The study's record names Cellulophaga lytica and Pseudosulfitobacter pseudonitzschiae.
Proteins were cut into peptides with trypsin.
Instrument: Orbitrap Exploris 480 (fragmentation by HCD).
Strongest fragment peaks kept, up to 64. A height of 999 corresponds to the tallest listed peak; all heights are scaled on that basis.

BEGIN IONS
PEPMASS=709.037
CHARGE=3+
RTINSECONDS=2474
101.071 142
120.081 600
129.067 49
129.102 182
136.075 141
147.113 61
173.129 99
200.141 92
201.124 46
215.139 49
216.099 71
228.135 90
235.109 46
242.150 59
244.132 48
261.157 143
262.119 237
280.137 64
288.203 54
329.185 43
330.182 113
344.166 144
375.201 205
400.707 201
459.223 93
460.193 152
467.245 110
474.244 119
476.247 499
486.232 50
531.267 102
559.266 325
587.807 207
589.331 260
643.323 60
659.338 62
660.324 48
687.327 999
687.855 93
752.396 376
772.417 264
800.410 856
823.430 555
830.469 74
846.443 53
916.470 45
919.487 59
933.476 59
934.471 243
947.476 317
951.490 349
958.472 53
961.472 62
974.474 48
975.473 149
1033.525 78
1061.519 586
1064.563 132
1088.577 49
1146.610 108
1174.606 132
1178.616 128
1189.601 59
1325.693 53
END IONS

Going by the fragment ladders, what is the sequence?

At charge 3+, a precursor m/z of 709.037 gives a neutral mass of 2124.089 Da.

y fragments, read from the C-terminus, starting with one water and one proton (19.018):
y1 147.113: +128.095 = K
y2 261.157: +114.044 = N
y3 375.201: +114.044 = N
y4 476.247: +101.046 = T
y5 589.331: +113.084 = L/I
y6 752.396: +163.065 = Y
y7 823.430: +71.034 = A
y8 951.490: +128.060 = Q
y9 1064.563: +113.073 = L/I
y10 1178.616: +114.053 = N
y11 1325.693: +147.077 = F
Mass difference, last y ion to MH+: 799.40 = a gap, not read here

From the N-terminus, the b series, with one proton (1.007) as its origin:
b? 460.193: +459.186 = a gap, not read here
b? 559.266: +99.073 = V
b? 687.327: +128.061 = Q
b? 800.410: +113.083 = L/I
b? 947.476: +147.066 = F
b? 1061.519: +114.043 = N
b? 1174.606: +113.087 = L/I

These steps get as far as <gap 459.186>VQLFNLQAYLTNNK, leaving the gaps open. L stands for leucine or isoleucine, which have the same mass.

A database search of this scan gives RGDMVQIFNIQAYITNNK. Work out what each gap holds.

RGDM accounts for the 459.186 gap (calc. 459.190).
The whole peptide comes to 2124.079 Da, against 2124.089 measured.

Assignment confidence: 99%
Marked peaks: b6 = 687.327; b7 = 800.410; imm(F) = 120.081; b9 = 1061.519; y7 = 823.430; y4 = 476.247; y6 = 752.396; y8 = 951.490; b5 = 559.266; b8 = 947.476; a7 = 772.417; y5 = 589.331; y8-NH3 = 934.471; int FN = 262.119; b10²⁺ = 587.807; y3 = 375.201; b7²⁺ = 400.707; y1-H2O = 129.102; b4 = 460.193; b6²⁺ = 344.166; y2 = 261.157; imm(Q) = 101.071; imm(Y) = 136.075; y9 = 1064.563; b10 = 1174.606; y10 = 1178.616; b8²⁺ = 474.244; y8-H2O²⁺ = 467.245; a10 = 1146.610; b9²⁺ = 531.267; y4-NH3 = 459.223; int VQ-CO = 200.141; int VQ = 228.135; a9 = 1033.525; int TN = 216.099; b5²⁺ = 280.137; y1 = 147.113; b11-NH3²⁺ = 643.323; a8 = 919.487; y8-H2O = 933.476; int QI = 242.150; y11 = 1325.693; int IT = 215.139; y2-NH3 = 244.132; int AY = 235.109; int ITN = 329.185